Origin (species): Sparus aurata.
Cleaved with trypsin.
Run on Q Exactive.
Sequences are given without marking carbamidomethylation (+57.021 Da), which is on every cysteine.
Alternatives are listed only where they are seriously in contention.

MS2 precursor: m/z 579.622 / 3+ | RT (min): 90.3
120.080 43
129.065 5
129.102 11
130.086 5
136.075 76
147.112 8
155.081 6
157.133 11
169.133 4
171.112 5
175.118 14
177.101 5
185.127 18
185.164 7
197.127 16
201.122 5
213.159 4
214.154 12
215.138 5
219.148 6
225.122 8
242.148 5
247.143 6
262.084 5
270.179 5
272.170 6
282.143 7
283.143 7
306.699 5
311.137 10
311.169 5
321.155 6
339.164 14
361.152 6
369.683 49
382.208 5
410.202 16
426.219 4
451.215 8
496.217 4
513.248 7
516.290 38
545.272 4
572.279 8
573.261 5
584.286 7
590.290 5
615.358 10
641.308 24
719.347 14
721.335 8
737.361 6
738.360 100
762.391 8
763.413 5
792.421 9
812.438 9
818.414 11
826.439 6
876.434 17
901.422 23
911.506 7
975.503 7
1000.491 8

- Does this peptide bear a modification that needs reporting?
  Modifications to report: none.

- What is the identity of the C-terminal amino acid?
  Arginine, i.e. R.

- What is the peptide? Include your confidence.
  1) QLGGAYFVYPGASHNR [high, 99%]

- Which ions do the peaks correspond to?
  imm. F (120.080), internal GA (129.065), imm. Y (136.075), internal PG (155.081), internal LG (171.112), y1 (175.118), a2 (214.154), internal FV-28 (219.148), b2-17 (225.122), b2 (242.148), internal FV (247.143), b3-17 (282.143), internal YF-28 (283.143), internal YF (311.137), y6^2 (321.155), b4-17 (339.164), y7^2 (369.683), b5-17 (410.202), y3 (426.219), y8^2 (451.215), y4 (513.248), b6-18 (572.279), b6-17 (573.261), y5 (584.286), b6 (590.290), y6 (641.308), b7-18 (719.347), y7-17 (721.335), b7 (737.361), y7 (738.360), b8-18 (818.414), y8 (901.422), y9 (1000.491)

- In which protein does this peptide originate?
  HD domain-containing protein (LOC115585098, A0A671W5L0), residues 42 to 57 (other genes whose proteins hold it: 1).

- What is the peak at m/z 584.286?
  The peak at m/z 584.286 is assigned to y5, which represents the last 5 residues (ASHNR), charge 1+.

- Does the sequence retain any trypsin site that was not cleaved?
  Zero missed sites.